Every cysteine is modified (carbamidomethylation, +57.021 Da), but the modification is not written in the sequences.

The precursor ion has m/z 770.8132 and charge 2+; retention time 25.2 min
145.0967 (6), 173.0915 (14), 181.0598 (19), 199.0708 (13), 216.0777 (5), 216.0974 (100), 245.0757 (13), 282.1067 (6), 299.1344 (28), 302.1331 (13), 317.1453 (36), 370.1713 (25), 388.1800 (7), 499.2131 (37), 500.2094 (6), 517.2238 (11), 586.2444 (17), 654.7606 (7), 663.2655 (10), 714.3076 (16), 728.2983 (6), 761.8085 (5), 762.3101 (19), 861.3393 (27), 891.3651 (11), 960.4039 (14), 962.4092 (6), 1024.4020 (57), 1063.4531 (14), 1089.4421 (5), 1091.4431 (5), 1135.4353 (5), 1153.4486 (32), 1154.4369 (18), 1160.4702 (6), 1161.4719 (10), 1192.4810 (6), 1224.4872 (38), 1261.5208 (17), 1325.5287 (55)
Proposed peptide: SQTAEYM(ox)QSHVED
Estimated confidence: 0.99
Runners-up: none
Mods: oxidation on M7
Elemental formula: C62H93N17O27S
Calculated monoisotopic mass: 1539.6148 Da
Error: -1.9 ppm
Bonds covered: 8 of 12
Protein: Deubiquitinase OTUD6B (OTUD6B, Q8N6M0)
Taxon: Homo sapiens
Measured neutral mass: 1539.612 Da
Residues whose order the peaks leave open: S1-Q2, H10-D13
Ion assignments: {"145.10": "int. TA-28", "173.09": "int. TA", "199.07": "b2-17", "216.10": "b2", "245.08": "y2-18", "299.13": "b3-18", "302.13": "int. TAE", "317.15": "b3", "370.17": "b4-18", "388.18": "b4", "499.21": "y4", "517.22": "b5", "586.24": "y5", "654.76": "y11-17^2", "663.27": "y11^2", "714.31": "y6", "761.81": "precursor-18^2", "861.34": "y7", "960.40": "y8-64", "1024.40": "y8", "1089.44": "y9-64", "1135.44": "y9-18", "1153.45": "y9", "1224.49": "y10", "1261.52": "b11-17", "1325.53": "y11"}

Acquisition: This sample is of Homo sapiens origin. Fragmentation type: HCD.